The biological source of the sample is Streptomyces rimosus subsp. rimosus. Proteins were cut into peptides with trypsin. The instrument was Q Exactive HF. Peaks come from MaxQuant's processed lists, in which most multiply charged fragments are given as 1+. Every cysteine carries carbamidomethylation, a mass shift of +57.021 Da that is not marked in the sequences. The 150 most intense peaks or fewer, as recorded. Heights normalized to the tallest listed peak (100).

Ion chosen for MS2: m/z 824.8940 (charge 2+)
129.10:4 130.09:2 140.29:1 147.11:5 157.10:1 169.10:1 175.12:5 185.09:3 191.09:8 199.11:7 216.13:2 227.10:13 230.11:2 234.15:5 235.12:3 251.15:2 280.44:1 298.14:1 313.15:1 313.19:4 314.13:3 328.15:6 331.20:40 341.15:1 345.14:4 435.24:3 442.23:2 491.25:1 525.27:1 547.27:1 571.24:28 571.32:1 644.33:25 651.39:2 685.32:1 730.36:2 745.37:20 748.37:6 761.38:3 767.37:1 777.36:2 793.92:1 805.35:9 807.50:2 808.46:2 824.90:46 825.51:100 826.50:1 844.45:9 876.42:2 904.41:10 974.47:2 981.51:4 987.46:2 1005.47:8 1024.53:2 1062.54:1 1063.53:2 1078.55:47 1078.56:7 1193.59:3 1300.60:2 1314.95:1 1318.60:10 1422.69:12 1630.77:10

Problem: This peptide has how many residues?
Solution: 15 amino acid residues.

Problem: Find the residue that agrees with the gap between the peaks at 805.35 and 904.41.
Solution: Gap of 99.06 observed, consistent with residue mass 99.07 for valine (V).

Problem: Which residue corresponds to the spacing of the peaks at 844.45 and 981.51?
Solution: Difference 137.06, in line with histidine (H) (residue mass 137.06).

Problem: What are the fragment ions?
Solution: 147.11 = y1 +K, 234.15 = y2 +S, 331.20 = y3 +P, 547.27 = y5 +SE, 644.33 = y6 +P, 745.37 = y7 +T, 844.45 = y8 +V, 981.51 = y9 +H, 491.25 = y9^2+, 1078.55 = y10 +P, 1193.59 = y11 +D, 1422.69 = y13 +TQ, 227.10 = b2 +PE, 328.15 = b3 +T, 571.24 = b5 +QD, 805.35 = b7 +PH, 904.41 = b8 +V, 1005.47 = b9 +T, 1318.60 = b12 +PSE, 129.10 = y1-18, 130.09 = y1-17, 216.13 = y2-18, 313.19 = y3-18, 442.23 = y4-18, 767.37 = y14-18^2+, 987.46 = b9-18, 1300.60 = b12-18, 199.11 = a2, 777.36 = a7, 876.42 = a8, 824.90 = prec^2+, 157.10 = int(PS-28), 185.09 = int(PS), 230.11 = int(TQ), 235.12 = int(PH), 314.13 = int(PSE), 345.14 = int(TQD), 435.24 = int(PHVT)

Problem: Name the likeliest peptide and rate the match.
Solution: PETQDPHVTPSEPSK
Confidence: 99%